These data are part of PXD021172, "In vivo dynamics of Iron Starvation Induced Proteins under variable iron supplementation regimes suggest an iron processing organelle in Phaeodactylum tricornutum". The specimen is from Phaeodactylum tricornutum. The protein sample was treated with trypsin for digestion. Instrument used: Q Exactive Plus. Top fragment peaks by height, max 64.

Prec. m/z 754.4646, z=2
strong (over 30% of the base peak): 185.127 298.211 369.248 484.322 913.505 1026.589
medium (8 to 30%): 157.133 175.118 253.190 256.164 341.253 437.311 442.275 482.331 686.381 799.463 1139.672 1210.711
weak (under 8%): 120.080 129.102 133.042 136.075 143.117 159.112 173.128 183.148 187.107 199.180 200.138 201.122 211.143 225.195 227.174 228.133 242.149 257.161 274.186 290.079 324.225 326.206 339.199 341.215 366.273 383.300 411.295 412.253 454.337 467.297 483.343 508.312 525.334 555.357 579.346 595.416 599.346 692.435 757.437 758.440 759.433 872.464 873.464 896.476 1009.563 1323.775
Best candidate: ALLALLNISDPIVR 0.99
Error: +0.9 ppm
Explained intensity: 79%
Bond coverage: 11 of 13
Source protein: Uncharacterized protein (PHATRDRAFT_12346, B7FYN5)
Position in protein: 338-351
Explained peaks: y(4) at 484.322, b(3) at 298.211, b(4) at 369.248, b(2) at 185.127, y(8) at 913.505, y(9) at 1026.589, y(6) at 686.381, a(2) at 157.133, y(1) at 175.118, b(5) at 482.331, y(10) at 1139.672, y(7) at 799.463, a(4) at 341.253, y(11) at 1210.711, a(5) at 454.337, int PI at 211.143, int LLAL at 411.295, int PI-CO at 183.148, int LN at 228.133, y(5) at 599.346, int LL at 227.174, int LL-CO at 199.180, y(4)-NH3 at 467.297, y(8)-NH3 at 896.476, int ALLN at 412.253, y(2)-NH3 at 257.161, int LLN at 341.215, int LN-CO at 200.138, y(9)-NH3 at 1009.563, y(2) at 274.186, b(6) at 595.416, int IS at 201.122, int IS-CO at 173.128, b(7)-NH3 at 692.435
Probable second peptide in the scan: SVC(cam)EPLQTGITSIDAMIPIGR (3+), giving b(2) at 187.107, y(4) at 442.275, y(5) at 555.357, y(7) at 757.437, y(8) at 872.464